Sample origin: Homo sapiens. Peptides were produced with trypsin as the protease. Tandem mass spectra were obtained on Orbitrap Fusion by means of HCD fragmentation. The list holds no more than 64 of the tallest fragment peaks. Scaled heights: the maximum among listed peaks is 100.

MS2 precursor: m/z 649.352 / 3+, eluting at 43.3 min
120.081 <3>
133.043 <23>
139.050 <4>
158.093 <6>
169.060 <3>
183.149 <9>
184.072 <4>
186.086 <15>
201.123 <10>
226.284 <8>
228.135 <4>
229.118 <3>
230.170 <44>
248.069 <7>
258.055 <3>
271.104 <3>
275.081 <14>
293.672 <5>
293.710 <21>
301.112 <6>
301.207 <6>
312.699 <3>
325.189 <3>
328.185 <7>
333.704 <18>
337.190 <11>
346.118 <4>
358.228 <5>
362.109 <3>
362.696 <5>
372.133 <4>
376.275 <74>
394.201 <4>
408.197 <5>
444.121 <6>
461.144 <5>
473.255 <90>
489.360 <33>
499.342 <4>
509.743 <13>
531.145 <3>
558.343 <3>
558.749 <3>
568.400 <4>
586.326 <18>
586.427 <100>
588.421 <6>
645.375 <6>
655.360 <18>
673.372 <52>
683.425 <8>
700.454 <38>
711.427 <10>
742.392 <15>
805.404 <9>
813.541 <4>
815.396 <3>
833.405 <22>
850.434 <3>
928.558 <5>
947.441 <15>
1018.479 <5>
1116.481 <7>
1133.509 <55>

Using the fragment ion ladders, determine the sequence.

For the precursor at m/z 649.352 in charge state 3+, the neutral mass is 1945.034 Da.

y ions in order from the C-terminus, measured from water plus a proton (19.018):
y1 376.275: +357.257 = K(+229.16)
y2 489.360: +113.085 = L/I
y4 700.454: +211.094 = a gap, perhaps N + P
y5 813.541: +113.087 = L/I
y6 928.558: +115.017 = D
Delta (MH+ - last y): 1017.48 = unidentified residues

b ladder as read from the N-terminus, with a proton (1.007) as the base:
b1 301.207: +300.200 = A with the terminal +229.16
b2 358.228: +57.021 = G
b3 473.255: +115.027 = D
b5 673.372: +200.117 = a gap, perhaps L/I + S, or T + V
b6 833.405: +160.033 = C(+57.02)
b7 947.441: +114.036 = N
b8 1018.479: +71.038 = A
b9 1133.509: +115.030 = D

These singly charged ions give only part of the sequence: (+229.16)-AGD[200.117]C(+57.02)NADL[211.094]LK(+229.16). L is written for L/I.

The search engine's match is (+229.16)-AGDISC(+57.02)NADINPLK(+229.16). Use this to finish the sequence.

- IS: calculated 200.116, observed 200.117
- NP: calculated 211.096, observed 211.094
Its calculated mass is 1945.034 Da, and the precursor gives 1945.034.

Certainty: 99%
Annotated peaks: 376.275 y(1), 489.360 y(2), 293.710 y(3)++, 700.454 y(4), 813.541 y(5), 928.558 y(6), 301.207 b(1), 358.228 b(2), 473.255 b(3), 673.372 b(5), 833.405 b(6), 947.441 b(7), 1018.479 b(8), 1133.509 b(9), 568.400 y(3)-H2O, 683.425 y(4)-NH3, 655.360 b(5)-H2O, 815.396 b(6)-H2O, 1116.481 b(9)-NH3, 645.375 a(5), 805.404 a(6), 158.093 internal-NA-CO, 186.086 internal-NA, 201.123 internal-IS, 228.135 internal-IN, 229.118 internal-DI, 248.069 internal-SC(+57.02), 275.081 internal-C(+57.02)N, 301.112 internal-NAD, 325.189 internal-INP, 346.118 internal-C(+57.02)NA, 362.109 internal-SC(+57.02)N, 461.144 internal-C(+57.02)NAD, 133.043 Imm-C(cam), 230.170 whole tag